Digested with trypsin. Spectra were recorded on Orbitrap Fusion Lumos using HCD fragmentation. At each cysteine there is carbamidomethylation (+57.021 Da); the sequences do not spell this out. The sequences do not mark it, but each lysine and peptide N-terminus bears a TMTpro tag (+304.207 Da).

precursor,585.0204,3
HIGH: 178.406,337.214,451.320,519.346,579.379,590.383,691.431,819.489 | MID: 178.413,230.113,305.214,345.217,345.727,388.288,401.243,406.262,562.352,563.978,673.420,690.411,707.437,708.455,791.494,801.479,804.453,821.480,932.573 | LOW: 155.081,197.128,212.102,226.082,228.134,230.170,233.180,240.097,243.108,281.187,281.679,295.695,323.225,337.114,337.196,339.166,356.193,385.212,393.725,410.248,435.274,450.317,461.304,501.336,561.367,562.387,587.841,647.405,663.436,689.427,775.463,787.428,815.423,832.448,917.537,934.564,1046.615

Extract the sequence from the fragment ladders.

In neutral form, the 3+ precursor at m/z 585.0204 has a mass of 1752.039 Da.

y ions: C-terminus first, starting mass water plus a proton (19.018):
y1 451.320: +432.302 = K(+304.21)
y2 579.379: +128.059 = Q
y3 707.437: +128.058 = Q
y4 821.480: +114.043 = N
y5 934.564: +113.084 = L/I
The whole peptide (MH+) lies 818.48 above the last y ion, matching an unresolved gap

b series, read from the N-terminus, beginning at a proton (1.007):
b1 406.262: +405.255 = T with the terminal +304.21
b2 519.346: +113.084 = L/I
b3 590.383: +71.037 = A
b4 691.431: +101.048 = T
b5 819.489: +128.058 = Q
b6 932.573: +113.084 = L/I
b7 1046.615: +114.042 = N
Gap from the last b ion to MH+ - H2O: 688.42 = an unresolved gap

TLATQLNQQK, calculated mass 1752.039 Da, is the peptide that was matched. Caveat: nothing in these steps tells L from I.

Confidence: confident
Peak identities: 590.383 is b3, 451.320 is y1, 819.489 is b5, 519.346 is b2, 579.379 is y2, 691.431 is b4, 406.262 is b1, 673.420 is b4-H2O, 821.480 is y4, 562.352 is y2-NH3, 690.411 is y3-NH3, 801.479 is b5-H2O, 707.437 is y3, 305.214 is intact tag, 932.573 is b6, 230.113 is internal TQ, 804.453 is y4-NH3, 791.494 is a5, 243.108 is internal NQ, 212.102 is internal TQ-H2O, 1046.615 is b7, 281.679 is y2-NH3^2, 561.367 is y2-H2O, 917.537 is y5-NH3, 934.564 is y5, 689.427 is y3-H2O, 356.193 is internal QLN, 228.134 is internal LN, 501.336 is b2-H2O, 562.387 is a3, 663.436 is a4